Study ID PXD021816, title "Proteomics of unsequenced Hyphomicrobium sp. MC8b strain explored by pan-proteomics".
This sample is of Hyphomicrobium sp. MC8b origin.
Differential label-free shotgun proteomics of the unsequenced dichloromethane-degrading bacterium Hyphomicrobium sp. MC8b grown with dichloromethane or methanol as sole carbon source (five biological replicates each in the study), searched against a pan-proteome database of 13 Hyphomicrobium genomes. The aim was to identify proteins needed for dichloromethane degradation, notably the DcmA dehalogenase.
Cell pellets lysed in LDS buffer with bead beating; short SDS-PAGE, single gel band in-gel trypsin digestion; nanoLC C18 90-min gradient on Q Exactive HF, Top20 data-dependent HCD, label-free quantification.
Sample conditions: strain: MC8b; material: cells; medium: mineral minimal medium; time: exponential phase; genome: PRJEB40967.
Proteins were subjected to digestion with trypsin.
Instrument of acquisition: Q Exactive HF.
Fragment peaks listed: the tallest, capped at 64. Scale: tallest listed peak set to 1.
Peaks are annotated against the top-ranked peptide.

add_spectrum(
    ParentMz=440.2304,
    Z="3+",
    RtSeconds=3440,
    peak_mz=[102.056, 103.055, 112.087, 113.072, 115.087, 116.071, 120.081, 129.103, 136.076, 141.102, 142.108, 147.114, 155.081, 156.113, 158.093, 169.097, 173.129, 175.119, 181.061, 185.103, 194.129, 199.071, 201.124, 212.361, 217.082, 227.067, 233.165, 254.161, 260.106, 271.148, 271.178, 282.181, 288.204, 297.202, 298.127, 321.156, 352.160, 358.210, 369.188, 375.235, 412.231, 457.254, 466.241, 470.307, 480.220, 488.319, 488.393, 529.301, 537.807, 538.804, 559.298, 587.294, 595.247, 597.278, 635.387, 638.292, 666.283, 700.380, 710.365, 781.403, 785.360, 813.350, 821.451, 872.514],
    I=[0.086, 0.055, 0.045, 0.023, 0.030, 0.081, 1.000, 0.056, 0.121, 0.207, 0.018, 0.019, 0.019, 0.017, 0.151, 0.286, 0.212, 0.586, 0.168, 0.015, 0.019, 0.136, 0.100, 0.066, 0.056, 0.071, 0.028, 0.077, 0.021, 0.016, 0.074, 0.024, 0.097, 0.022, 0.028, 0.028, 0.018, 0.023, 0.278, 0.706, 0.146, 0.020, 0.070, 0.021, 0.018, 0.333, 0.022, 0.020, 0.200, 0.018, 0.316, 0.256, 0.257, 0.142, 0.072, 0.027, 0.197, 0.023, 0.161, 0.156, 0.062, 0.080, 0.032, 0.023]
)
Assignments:
ion	m/z
y1 +R	175.12
y2 +L	288.20
y3 +S	375.24
y4 +I	488.32
y5 +F	635.39
y7 +DA	821.45
y9^2+ +PR	537.81
y1-NH3	158.09
y2-NH3	271.18
y3-NH3	358.21
y4-H2O	470.31
b2-H2O	227.07
b4-H2O	480.22
b5-H2O	595.25
b5-H2O^2+	298.13
b6-H2O	666.28
b7-H2O	813.35
a1	102.06
a2	217.08
IS-CO internal	173.13
IS internal	201.12
PR internal	254.16
DPR internal	369.19
PRDAF internal	587.29
PRDAFI internal	700.38
immonium R-NH3	112.09
immonium F	120.08
Peptide candidates: {"EDPRDAFISLR": "99%"}
PTMs: none
Explained intensity: 65%
Protein match: Porphobilinogen deaminase (hemC, A0A1I7NTV0)
Residues: 104-114
Measured neutral mass: 1317.669 Da
Order not shown by the fragments: E1-D2, P3-R4, D5-A6